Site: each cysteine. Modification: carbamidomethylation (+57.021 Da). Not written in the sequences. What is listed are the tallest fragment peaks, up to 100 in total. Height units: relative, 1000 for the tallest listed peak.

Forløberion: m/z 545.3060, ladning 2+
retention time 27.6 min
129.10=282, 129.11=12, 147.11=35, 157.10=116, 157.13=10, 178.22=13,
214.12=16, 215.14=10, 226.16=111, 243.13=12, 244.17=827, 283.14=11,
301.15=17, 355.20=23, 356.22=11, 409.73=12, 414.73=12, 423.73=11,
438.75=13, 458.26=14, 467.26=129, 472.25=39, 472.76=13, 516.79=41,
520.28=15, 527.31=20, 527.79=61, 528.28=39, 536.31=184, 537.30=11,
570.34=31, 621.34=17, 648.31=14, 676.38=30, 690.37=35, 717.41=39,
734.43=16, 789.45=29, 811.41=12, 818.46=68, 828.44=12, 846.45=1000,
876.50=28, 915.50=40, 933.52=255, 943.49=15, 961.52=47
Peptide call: GVGSLRFEPK
Match confidence: near certain, 99%
Mods: none; Calculated monoisotopic mass: 1088.5978 Da; Error: -0.4 ppm; Precursor neutral mass: 1088.597 Da; Order not fixed by the main ion series: none
Assigned peaks: b8 (846.45) | y2 (244.17) | a2 (129.10) | y8 (933.52) | precursor-H2O++ (536.31) | y8++ (467.26) | b2 (157.10) | y2-H2O (226.16) | a8 (818.46) | y9++ (516.79) | y8-H2O (915.50) | b9++ (472.25) | b7 (717.41) | y1 (147.11) | b6 (570.34) | y5 (676.38) | y6 (789.45) | y7 (876.50) | y3-H2O (355.20) | b4 (301.15) | b3 (214.12) | y4 (520.28) | b9 (943.49) | y8-H2O++ (458.26) | y7++ (438.75) | b8-H2O (828.44) | b8-H2O++ (414.73) | imm R (129.11) | b8++ (423.73) | b4-H2O (283.14)

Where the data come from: Experimental condition: run type: standard. Acquired with HCD fragmentation. The sample consists of synthetic peptides.